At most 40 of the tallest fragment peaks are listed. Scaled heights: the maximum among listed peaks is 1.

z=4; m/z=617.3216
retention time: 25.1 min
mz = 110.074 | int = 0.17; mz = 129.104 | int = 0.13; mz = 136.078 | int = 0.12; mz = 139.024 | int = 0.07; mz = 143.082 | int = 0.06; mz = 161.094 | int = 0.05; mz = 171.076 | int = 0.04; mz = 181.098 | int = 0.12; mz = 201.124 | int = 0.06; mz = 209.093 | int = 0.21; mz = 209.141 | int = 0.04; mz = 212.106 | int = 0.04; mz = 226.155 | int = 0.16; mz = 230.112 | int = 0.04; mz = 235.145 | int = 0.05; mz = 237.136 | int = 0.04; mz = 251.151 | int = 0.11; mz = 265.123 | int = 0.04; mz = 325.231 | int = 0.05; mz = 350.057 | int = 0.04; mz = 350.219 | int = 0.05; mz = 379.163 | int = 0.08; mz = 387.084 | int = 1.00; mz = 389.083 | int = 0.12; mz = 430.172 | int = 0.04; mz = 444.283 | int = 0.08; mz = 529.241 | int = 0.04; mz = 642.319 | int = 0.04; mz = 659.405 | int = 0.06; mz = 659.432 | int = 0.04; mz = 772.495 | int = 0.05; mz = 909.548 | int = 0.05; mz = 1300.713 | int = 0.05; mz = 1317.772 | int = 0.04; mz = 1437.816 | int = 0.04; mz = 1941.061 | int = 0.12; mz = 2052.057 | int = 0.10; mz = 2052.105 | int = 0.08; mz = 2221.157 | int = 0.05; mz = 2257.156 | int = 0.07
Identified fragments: y4 at 444.283 | y6 +SK at 659.405 | y7 +L at 772.495 | y8 +H at 909.548 | y11 +VYE at 1300.713 | y12 +H at 1437.816 | b2 +[Gln->pyro-Glu]-QP at 209.093 | y2-H2O at 201.124 | y17-H2O at 2052.105 | b4-H2O at 379.163 | a2 at 181.098 | int VLH at 350.219 | int YEH at 430.172 | int HVYE at 529.241 | H immonium at 110.074 | Y immonium at 136.078
Match: [Gln->pyro-Glu]-QPSTQEYVLHVYEHLSKPKVT (fairly confident)
Monoisotopic mass: 2465.2591 Da; Mass error: -0.7 ppm; Backbone bonds with an ion: 7 of 20; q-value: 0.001; Protein match: SLAM family member 7 (SLAMF7, Q9NQ25)

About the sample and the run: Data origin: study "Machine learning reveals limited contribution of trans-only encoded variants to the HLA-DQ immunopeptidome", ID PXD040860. The sample analysed here came from Homo sapiens. Experimental condition: run type: fraction series; strain: IHW09072; material: HLA-homozygous B lymphoblastoid cells; medium: RPMI with 15% fetal bovine serum and sodium pyruvate; extract: HLA-DQ-bound peptides (SPVL3 antibody affinity eluate); fraction: RP-HPLC fraction 24. These are peptides measured without any protease digest. The peptides were measured on TripleTOF 5600.